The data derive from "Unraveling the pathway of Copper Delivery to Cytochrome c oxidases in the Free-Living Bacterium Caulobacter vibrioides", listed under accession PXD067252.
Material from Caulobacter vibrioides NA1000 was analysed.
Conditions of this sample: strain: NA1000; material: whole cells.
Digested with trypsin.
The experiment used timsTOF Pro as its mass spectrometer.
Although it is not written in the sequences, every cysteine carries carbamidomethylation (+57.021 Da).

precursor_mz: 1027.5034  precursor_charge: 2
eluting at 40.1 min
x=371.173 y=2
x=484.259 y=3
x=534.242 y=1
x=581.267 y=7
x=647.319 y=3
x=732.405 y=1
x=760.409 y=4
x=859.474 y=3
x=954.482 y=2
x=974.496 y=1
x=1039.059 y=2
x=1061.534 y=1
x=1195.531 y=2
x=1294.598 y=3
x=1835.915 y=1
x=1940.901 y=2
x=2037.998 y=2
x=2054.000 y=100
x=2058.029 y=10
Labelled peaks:
ion	m/z
p	2054.00
y5	581.27
b6	760.41
y13	1294.60
b5	647.32
b4	484.26
b7	859.47
y12	1195.53
b3	371.17
y18	1940.90
b17	1835.92
b8	974.50
b9	1061.53
Likeliest peptide: LPCLYLVDSGGANLPHQAE
Certainty: 99%
Molecular formula: C90H140N24O29S; Precursor error: -0.8 ppm; Share of listed intensity explained: 88%; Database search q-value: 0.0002; Observed mass: 2052.992 Da; Termini: one end was not made by the enzyme; Order not shown by the fragments: P2-C3, G10-L14, P15-Q17, A18-E19